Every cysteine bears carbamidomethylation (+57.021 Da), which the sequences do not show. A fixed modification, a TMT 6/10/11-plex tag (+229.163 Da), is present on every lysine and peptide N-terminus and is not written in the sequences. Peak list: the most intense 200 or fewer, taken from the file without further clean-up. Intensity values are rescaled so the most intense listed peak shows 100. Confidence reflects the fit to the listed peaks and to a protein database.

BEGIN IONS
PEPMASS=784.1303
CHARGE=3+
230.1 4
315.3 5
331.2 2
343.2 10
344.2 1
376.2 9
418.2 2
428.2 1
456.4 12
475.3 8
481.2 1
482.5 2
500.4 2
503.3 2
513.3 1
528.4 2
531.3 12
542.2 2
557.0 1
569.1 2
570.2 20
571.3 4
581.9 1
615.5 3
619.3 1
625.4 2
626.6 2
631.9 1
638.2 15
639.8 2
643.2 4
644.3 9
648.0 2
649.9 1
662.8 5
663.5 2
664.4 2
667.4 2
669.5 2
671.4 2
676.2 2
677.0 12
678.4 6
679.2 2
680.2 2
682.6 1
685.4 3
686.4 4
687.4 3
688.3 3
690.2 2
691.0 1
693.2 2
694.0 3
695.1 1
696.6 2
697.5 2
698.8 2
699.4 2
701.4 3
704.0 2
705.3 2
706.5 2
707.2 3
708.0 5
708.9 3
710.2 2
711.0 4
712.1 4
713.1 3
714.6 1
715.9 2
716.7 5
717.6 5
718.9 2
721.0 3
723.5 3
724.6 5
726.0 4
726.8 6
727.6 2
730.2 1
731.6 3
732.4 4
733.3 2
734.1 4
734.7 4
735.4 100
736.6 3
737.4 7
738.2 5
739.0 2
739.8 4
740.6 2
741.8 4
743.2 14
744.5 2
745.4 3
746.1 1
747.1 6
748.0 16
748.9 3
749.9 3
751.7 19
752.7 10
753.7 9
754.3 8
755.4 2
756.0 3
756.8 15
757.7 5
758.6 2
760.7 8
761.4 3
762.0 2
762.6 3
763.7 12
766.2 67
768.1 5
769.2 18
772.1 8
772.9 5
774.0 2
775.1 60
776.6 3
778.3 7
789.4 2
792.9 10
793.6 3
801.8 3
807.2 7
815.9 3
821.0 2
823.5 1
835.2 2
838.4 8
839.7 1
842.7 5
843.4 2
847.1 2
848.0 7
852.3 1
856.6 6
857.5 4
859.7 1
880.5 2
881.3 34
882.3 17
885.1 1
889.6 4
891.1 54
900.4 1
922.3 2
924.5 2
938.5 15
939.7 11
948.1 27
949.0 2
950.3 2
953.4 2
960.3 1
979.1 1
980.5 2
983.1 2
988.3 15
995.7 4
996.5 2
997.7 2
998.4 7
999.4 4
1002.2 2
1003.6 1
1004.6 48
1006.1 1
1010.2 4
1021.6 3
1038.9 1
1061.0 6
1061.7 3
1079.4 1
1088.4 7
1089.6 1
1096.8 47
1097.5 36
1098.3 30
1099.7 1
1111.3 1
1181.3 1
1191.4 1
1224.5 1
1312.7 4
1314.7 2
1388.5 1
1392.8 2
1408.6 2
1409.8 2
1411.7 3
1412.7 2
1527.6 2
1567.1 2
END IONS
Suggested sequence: ILNPVDNKCTVYVK
Chance of being right: 99%
Modified residues: only the fixed ones
Monoisotopic mass: 2349.3699 Da
Protein match: Calcium-transporting ATPase 1 (PMR1, P13586)
Protein positions: 488-501
Taxon: Saccharomyces cerevisiae
Residues whose order the peaks leave open: P4-V5, N7-K8
Fragment annotation: y1 = 376.2, y2 = 475.3, y3 = 638.2, y4 = 737.4, y5 = 838.4, y6 = 998.4, y8^2 = 735.4, y9^2 = 792.9, y11^2 = 891.1, y12^2 = 948.1, y13^2 = 1004.6, b1 = 343.2, b2 = 456.4, b3 = 570.2, b5 = 766.2, b6 = 881.3, b8^2 = 677.0, b9^2 = 756.8, b12^2 = 938.5, b13^2 = 988.3, b9-H2O^2 = 748.0, a3 = 542.2, b3+i = 571.3, b6+i = 882.3, y6+i = 999.4

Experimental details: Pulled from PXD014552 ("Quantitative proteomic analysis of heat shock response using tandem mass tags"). The sample derives from Saccharomyces cerevisiae. Conditions of this sample: run type: fraction series; method: TMT 2-plex, multinotch SPS-MS3, Orbitrap Fusion; fraction: fraction 6. Fragment m/z values are accurate only to about 0.5.